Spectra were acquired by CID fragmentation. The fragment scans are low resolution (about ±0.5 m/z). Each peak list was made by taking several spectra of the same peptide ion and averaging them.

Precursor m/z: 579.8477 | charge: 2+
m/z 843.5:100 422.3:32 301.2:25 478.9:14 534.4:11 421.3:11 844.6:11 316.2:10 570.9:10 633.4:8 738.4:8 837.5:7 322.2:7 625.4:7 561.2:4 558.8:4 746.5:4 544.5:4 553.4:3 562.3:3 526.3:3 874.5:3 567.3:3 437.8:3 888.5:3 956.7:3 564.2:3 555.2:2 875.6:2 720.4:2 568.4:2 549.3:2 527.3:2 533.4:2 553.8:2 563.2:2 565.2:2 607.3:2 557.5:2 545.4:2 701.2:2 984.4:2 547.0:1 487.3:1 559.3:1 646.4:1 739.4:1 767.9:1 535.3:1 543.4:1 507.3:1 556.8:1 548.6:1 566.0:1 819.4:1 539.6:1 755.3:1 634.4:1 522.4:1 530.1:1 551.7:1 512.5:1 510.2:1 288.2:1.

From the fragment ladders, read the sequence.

Precursor m/z 579.8477, charge 2+, neutral mass 1157.681 Da.

Stepping through the y ions from the C-terminus, beginning from water plus a proton (19.018):
y2 322.2: +303.2 = possibly F + R, or M(+15.99) + R
y3 421.3: +99.1 = V
y4 534.4: +113.1 = L/I
y5 633.4: +99.0 = V
y6 746.5: +113.1 = L/I
y7 843.5: +97.0 = P
y8 956.7: +113.2 = L/I
Final y -> MH+: 202.0 = possibly A + M, or C + V, or D + S, or T + T

The b ions, taken from the N-terminus, build up from a proton (1.007):
b 316.2: +315.2 = possibly E + W
b 526.3: +210.1 = possibly L/I + P
b 625.4: +99.1 = V
b 738.4: +113.0 = L/I
b 837.5: +99.1 = V
Last b -> MH+ - H2O (whole peptide): 303.2 = possibly F + R, or M(+15.99) + R

From these steps alone: (202.0 Da)LPLVLV(303.2 Da). L = Leu or Ile.

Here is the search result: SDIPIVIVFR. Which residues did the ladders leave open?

202.0: SD, 202.059 by calculation
303.2: FR, 303.170 by calculation
The whole peptide comes to 1157.681 Da, against 1157.681 measured.

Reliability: 99%
Annotated peaks: 316.2 = b3, 322.2 = y2, 421.3 = y3, 422.3 = y7²⁺, 478.9 = y8²⁺, 526.3 = b5, 534.4 = y4, 535.3 = y4 13C, 570.9 = parent-H2O²⁺, 625.4 = b6, 633.4 = y5, 634.4 = y5 13C, 720.4 = b7-H2O, 738.4 = b7, 739.4 = b7 13C, 746.5 = y6, 837.5 = b8, 843.5 = y7, 844.6 = y7 13C, 956.7 = y8